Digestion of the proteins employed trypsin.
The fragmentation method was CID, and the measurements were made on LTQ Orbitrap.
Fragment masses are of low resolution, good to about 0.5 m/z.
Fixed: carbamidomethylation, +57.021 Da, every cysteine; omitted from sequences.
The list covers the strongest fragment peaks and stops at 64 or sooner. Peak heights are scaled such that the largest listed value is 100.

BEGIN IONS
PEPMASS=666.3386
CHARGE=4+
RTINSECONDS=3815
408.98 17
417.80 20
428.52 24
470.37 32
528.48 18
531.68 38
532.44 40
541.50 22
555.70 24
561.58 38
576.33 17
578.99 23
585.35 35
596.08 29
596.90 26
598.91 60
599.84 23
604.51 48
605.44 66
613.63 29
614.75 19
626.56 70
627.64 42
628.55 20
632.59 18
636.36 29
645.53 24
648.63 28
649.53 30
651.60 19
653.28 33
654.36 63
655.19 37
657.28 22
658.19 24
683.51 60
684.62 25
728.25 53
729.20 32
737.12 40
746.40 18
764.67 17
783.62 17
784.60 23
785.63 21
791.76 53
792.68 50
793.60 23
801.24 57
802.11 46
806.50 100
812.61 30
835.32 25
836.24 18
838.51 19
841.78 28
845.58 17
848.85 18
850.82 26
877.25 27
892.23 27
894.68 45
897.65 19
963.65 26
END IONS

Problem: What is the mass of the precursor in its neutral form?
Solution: 2661.325 Da, the result of (m/z minus 1.00728) times 4.

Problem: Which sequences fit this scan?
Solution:
* VEPYSSTAQVQFDEPEATGGVPILK [very high]

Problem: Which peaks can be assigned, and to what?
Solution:
626.56 → y6
683.51 → y7
801.24 → y15 2+
791.76 → b14 2+
737.12 → y14 2+
470.37 → y4
850.82 → y16 2+
963.65 → b9
684.62 → y7 iso1
835.32 → b8
428.52 → y9 2+
784.60 → y8
838.51 → y9-NH3
746.40 → b7-H2O
576.33 → b5

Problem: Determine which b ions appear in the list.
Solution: b5, b8, b9 and b14.

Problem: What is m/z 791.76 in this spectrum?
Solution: m/z: 791.76 | Ion: b14 2+ | Description: the first 14 residues (VEPYSSTAQVQFDE), charge 2+

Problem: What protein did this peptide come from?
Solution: Neural cell adhesion molecule 1 (Ncam1, P13595), residues 509 to 533.